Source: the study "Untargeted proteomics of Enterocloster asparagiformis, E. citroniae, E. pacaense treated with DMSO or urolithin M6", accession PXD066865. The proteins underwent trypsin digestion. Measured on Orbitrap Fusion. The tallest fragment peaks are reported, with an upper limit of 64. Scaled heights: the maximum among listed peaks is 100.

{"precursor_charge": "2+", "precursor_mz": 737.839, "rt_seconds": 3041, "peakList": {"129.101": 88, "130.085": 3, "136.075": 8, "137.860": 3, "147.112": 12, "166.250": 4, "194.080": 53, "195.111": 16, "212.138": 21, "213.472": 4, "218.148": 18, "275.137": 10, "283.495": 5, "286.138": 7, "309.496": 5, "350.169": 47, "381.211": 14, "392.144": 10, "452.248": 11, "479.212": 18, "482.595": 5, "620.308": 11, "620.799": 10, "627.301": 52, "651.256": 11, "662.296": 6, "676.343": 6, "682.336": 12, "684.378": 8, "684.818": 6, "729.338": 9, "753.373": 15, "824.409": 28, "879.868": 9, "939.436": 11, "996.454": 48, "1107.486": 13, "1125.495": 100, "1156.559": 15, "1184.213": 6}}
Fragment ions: 147.112 is y1 | 218.148 is y2 | 381.211 is y3 | 452.248 is y4 | 682.336 is y6 | 753.373 is y7 | 824.409 is y8 | 939.436 is y9 | 996.454 is y10 | 1125.495 is y11 | 350.169 is b2 | 479.212 is b3 | 651.256 is b5 | 129.101 is y1-H2O | 130.085 is y1-NH3 | 1107.486 is y11-H2O | 136.075 is imm. Y
Peptide candidates:
#1 YK[Carboxymethyl]EGDAATEAYAK, probability 0.55